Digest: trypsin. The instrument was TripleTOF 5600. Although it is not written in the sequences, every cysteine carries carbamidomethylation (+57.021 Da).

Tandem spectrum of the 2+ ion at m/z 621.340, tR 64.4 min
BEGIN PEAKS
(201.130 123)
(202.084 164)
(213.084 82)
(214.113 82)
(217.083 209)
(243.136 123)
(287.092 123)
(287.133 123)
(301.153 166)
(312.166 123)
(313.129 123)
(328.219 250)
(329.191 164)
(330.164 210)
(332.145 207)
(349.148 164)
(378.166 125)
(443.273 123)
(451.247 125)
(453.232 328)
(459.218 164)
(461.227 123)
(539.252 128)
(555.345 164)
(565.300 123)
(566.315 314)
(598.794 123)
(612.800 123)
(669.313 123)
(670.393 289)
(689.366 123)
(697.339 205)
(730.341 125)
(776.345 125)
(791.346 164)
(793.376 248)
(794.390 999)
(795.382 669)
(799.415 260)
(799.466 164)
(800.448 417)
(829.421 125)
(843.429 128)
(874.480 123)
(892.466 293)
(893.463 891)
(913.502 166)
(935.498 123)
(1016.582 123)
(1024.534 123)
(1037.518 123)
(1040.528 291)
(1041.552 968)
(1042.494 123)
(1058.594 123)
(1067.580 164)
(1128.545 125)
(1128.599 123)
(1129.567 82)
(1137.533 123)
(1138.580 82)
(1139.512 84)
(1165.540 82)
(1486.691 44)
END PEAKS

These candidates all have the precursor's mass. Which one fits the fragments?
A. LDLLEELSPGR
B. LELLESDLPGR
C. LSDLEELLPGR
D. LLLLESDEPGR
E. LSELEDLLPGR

E, that is, LSELEDLLPGR. Count the b and y ions that match: 4 for A, 5 for B, 5 for C, 5 for D and 7 for E.

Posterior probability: 98%
Annotation: y3 (329.19) | y6 (670.39) | y9 (1041.55) | y10 (1128.60) | b3 (330.16) | b8 (913.50) | b10 (1067.58) | y3-NH3 (312.17) | y9-NH3 (1024.53) | b6-H2O (669.31)